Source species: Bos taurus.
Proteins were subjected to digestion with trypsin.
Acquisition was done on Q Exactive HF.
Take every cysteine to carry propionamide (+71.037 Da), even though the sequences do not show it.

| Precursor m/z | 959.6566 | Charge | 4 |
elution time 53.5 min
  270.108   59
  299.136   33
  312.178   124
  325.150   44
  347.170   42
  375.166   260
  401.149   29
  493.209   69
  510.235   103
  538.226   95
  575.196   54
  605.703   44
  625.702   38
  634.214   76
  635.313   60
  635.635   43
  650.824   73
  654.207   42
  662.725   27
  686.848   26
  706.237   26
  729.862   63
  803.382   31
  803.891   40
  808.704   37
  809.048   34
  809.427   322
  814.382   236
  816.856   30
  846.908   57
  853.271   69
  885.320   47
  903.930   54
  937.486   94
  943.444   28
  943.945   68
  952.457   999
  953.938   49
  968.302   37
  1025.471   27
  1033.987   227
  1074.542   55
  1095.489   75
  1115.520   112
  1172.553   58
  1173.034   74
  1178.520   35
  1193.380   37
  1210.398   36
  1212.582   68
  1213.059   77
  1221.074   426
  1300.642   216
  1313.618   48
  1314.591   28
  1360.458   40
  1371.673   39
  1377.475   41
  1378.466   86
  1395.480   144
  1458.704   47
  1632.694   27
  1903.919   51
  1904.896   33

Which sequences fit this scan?
1) DGPMCMM(ox)DNQGGAPNYYPNSFSAPEHQPSALEHR: 90%
2) DGPMCM(ox)MDNQGGAPNYYPNSFSAPEHQPSALEHR: 10%
Too few site-determining ions to place the modification firmly.

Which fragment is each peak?
- y17++, 952.457
- y21++, 1221.074
- y7+, 809.427
- int(PNY), 375.166
- y21+++, 814.382
- y18++, 1033.987
- y11+, 1300.642
- b13+, 1395.480
- y2+, 312.178
- y19++, 1115.520
- y8+, 937.486
- b13-NH3+, 1378.466
- y11++, 650.824
- b7+, 853.271
- y17-NH3++, 943.945
- y13++, 729.862
- y17+++, 635.313
- b3+, 270.108
- y15++, 846.908
- y9+, 1074.542
- y16++, 903.930
- b5+, 575.196
- y17+, 1903.919
- y24++, 1313.618
- y13+, 1458.704
- b13-H2O+, 1377.475
- y12+, 1371.673
- b10-NH3+, 1193.380
- b8+, 968.302
- b10+, 1210.398
- int(PNS), 299.136
- b4+, 401.149
- y17-H2O++, 943.444
- y18-NH3++, 1025.471
- b6+, 706.237

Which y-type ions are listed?
y2, y7, y8, y9, y11, y12, y13, y15, y16, y17, y18, y19, y21 and y24.

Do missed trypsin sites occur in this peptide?
No missed sites.

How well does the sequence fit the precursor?
By calculation the m/z is 959.6553, which means an error of +1.4 ppm.